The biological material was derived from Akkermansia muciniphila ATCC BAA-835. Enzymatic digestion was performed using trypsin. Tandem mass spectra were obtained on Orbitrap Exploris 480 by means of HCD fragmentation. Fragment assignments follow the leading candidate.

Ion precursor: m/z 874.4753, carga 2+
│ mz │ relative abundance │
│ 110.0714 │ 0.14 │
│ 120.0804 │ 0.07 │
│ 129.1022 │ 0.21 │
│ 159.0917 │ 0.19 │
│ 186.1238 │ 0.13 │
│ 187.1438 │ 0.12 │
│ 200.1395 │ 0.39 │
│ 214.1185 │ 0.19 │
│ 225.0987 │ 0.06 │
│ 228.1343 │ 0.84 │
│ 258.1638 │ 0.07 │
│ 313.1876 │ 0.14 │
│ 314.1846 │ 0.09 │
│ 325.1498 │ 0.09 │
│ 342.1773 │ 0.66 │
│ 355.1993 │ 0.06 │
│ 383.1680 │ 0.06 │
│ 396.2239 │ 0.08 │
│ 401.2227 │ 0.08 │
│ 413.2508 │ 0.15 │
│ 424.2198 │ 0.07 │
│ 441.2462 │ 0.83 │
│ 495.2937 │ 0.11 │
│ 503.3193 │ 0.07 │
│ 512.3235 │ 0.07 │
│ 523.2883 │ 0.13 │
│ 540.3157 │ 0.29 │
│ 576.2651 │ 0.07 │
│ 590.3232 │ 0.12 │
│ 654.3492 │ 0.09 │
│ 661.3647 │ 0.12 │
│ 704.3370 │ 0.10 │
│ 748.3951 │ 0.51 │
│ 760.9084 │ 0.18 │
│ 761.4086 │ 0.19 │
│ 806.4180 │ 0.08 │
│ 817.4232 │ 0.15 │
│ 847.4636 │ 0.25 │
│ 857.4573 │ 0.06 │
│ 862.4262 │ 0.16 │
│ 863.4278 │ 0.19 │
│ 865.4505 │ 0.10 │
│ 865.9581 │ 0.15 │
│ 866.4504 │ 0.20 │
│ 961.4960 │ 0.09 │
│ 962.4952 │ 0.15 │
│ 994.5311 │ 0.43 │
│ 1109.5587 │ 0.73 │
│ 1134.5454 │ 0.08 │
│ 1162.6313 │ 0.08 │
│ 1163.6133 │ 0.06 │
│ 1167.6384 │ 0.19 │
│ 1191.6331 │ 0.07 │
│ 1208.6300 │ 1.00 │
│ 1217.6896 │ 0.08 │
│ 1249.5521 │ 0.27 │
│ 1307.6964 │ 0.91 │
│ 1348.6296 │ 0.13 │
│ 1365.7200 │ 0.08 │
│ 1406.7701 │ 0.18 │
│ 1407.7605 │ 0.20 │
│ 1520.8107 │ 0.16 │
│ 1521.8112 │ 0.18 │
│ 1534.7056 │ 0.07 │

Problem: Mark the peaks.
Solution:
590.3232,y5
661.3647,y6
748.3951,y7
847.4636,y8
994.5311,y9
1109.5587,y10
1208.6300,y11
1307.6964,y12
654.3492,y12++
1406.7701,y13
1520.8107,y14
760.9084,y14++
228.1343,b2
342.1773,b3
441.2462,b4
540.3157,b5
129.1022,y1-H2O
325.1498,b3-NH3
424.2198,b4-NH3
523.2883,b5-NH3
200.1395,a2
314.1846,a3
413.2508,a4
512.3235,a5
865.9581,precursor-NH3++
186.1238,int(NV-CO)
214.1185,int(NV)
313.1876,int(NVV)
120.0804,immonium F
761.4086,y14++ iso1
1521.8112,y14 iso1

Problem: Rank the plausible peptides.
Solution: NLNVVVDFVSASAREK (0.99)

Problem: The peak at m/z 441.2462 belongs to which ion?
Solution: The ion b4 accounts for m/z 441.2462: the first 4 residues (NLNV), charge 1+.

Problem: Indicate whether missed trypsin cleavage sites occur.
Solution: 1 in total, after R14.